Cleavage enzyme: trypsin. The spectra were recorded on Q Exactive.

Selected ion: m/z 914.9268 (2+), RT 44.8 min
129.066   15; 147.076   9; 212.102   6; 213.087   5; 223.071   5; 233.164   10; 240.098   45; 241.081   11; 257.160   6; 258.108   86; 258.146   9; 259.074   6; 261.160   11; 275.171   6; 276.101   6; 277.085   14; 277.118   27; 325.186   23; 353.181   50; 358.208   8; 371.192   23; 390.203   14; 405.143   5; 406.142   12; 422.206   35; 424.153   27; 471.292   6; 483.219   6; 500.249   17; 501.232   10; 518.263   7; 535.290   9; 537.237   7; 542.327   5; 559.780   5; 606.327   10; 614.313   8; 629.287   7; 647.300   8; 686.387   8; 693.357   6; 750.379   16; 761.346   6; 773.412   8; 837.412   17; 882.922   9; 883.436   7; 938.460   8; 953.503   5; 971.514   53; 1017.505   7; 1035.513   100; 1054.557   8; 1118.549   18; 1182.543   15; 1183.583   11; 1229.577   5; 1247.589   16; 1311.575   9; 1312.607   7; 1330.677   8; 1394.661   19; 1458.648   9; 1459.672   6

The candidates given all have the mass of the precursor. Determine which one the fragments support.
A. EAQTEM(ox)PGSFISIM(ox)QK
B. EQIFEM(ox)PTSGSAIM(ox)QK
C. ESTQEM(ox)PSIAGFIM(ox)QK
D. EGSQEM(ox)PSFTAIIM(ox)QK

Candidate B: EQIFEM(ox)PTSGSAIM(ox)QK. A count of matched b and y ions gives 3 for A, 15 for B, 3 for C and 4 for D.

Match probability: 0.99
Marked peaks:
mz,ion
1035.513,y10
258.108,b2
971.514,y10-CH4SO
353.181,b3-H2O
240.098,b2-H2O
422.206,y3
424.153,internal FEM(ox)
277.118,internal FE
371.192,b3
1394.661,y13-CH4SO
1118.549,y11-CH4SO
837.412,y8
500.249,b4-H2O
750.379,y7
1247.589,y12-CH4SO
1182.543,y11
390.203,internal IFE
277.085,internal EM(ox)
406.142,internal FEM(ox)-H2O
241.081,b2-NH3
261.160,internal IF
501.232,b4-NH3
233.164,internal IF-CO
606.327,y5
258.146,y2-NH3
882.922,p-CH4SO++
535.290,y4
1458.648,y13
358.208,y3-CH4SO
938.460,y9
773.412,y8-CH4SO
647.300,b5
518.263,b4
629.287,b5-H2O
1017.505,y10-H2O
537.237,internal IFEM(ox)
259.074,internal EM(ox)-H2O
693.357,y6
275.171,y2
276.101,internal M(ox)Q
471.292,y4-CH4SO
257.160,y2-H2O
542.327,y5-CH4SO